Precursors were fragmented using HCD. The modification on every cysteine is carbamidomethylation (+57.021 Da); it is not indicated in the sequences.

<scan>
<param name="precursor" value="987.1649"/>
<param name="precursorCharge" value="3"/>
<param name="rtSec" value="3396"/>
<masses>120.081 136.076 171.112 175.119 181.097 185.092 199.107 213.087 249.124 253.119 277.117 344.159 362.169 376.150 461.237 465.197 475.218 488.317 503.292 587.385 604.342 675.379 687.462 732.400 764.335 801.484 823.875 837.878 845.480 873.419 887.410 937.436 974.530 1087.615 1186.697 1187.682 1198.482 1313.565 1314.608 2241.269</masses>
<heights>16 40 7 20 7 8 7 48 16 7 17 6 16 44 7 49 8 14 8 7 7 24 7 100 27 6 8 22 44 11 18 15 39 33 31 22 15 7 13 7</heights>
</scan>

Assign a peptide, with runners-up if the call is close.
PTYVGSTPHGTEQGDFVVLELGATGASLR
Estimated confidence: 0.99
Other candidates: none

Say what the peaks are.
732.400 = y8, 845.480 = y9, 136.076 = Imm-Y, 974.530 = y10, 1087.615 = y11, 1186.697 = y12, 764.335 = b15^2+, 675.379 = y7, 837.878 = b16^2+, 175.119 = y1, 887.410 = b17^2+, 362.169 = b3, 120.081 = Imm-F, 503.292 = y5, 604.342 = y6, 171.112 = a2, 461.237 = b4, 181.097 = b2-H2O, 199.107 = b2, 344.159 = b3-H2O